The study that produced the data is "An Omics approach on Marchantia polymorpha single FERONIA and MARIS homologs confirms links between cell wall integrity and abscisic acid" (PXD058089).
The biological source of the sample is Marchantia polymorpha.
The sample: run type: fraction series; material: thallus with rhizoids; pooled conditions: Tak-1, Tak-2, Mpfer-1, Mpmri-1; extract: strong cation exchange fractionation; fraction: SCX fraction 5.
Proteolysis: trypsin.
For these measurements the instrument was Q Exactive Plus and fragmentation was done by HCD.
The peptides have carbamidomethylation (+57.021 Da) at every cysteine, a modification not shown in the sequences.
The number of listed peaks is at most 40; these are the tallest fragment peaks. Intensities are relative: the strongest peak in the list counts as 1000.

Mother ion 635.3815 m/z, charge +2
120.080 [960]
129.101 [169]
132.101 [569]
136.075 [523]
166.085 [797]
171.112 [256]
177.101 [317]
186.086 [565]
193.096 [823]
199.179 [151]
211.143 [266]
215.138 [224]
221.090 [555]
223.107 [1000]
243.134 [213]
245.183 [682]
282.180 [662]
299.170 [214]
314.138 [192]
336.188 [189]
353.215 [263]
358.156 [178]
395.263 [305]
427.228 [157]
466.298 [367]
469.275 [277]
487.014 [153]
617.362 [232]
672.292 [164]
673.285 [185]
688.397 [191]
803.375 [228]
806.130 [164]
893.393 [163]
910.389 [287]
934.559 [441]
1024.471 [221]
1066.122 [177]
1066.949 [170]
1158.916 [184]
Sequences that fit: {"GQIGIIAPLAIGF": 0.99}
Mods: none
Calculated monoisotopic mass: 1268.7493 Da
Error: -0.6 ppm
Bond coverage: 8 of 12
Precursor neutral mass: 1268.748 Da
Specificity: one end was not made by the enzyme
Order taken from the database: G1-Q2, G4-I5, P8-A10
Assignments: 166.09 is y1; 223.11 is y2; 336.19 is y3; 617.36 is y6; 688.40 is y7; 186.09 is b2; 299.17 is b3; 469.28 is b5; 934.56 is b10; 282.18 is internal IAP; 353.22 is internal APLA; 395.26 is internal IIAP; 120.08 is immonium F